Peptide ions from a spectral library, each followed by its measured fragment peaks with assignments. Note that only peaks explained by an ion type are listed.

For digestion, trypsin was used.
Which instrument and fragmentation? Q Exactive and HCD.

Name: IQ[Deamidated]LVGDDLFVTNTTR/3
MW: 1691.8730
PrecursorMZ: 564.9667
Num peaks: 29
120.081 100 immonium F
173.129 5 int VT-28
175.119 15 y1
185.165 12 int LV-28
201.123 8 int VT
213.160 8 int LV
215.139 21 a2
216.098 5 int TN
219.149 16 int FV-28
243.134 44 b2
247.144 6 int FV
276.167 6 y2
288.083 8 int GDD
342.203 4 int Q[Deamidated]LV
356.218 21 b3
377.214 10 y3
387.151 10 int VGDD
401.166 5 int GDDL
455.286 7 b4
474.230 6 y4-17
491.257 27 y4
575.277 6 y5-17
592.305 96 y5
673.361 4 y6-18
691.373 61 y6
742.362 15 b7
838.441 31 y7
855.447 6 b8
1238.602 6 y11
Match probability: 0.98

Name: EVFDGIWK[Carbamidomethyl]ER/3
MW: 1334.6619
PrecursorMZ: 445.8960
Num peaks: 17
102.055 5 a1
120.081 100 immonium F
159.092 13 immonium W
175.119 11 y1
201.123 18 a2
211.107 4 b2-18
235.107 6 int FD-28
263.102 10 int FD
304.161 6 y2
320.124 12 int FDG
338.182 8 y4^2+
423.234 8 y6^2+
480.748 8 y7^2+
489.278 14 y3
675.357 34 y4
845.462 7 y6
960.490 4 y7
Match probability: 0.90

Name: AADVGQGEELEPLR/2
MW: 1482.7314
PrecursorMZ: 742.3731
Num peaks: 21
115.087 16 a2
143.081 27 b2
175.119 23 y1
186.087 10 int GQ
187.107 31 int DV-28
215.102 9 int DV
258.108 100 b3
329.181 24 a4
357.176 7 b4
368.228 8 y3-17
385.255 48 y3
514.297 14 y4
627.381 14 y5
756.424 16 y6
885.466 10 y7
942.488 51 y8
1053.522 7 y9-17
1070.547 12 y9
1110.543 8 y10-17
1127.567 74 y10
1226.633 7 y11
Match probability: 0.99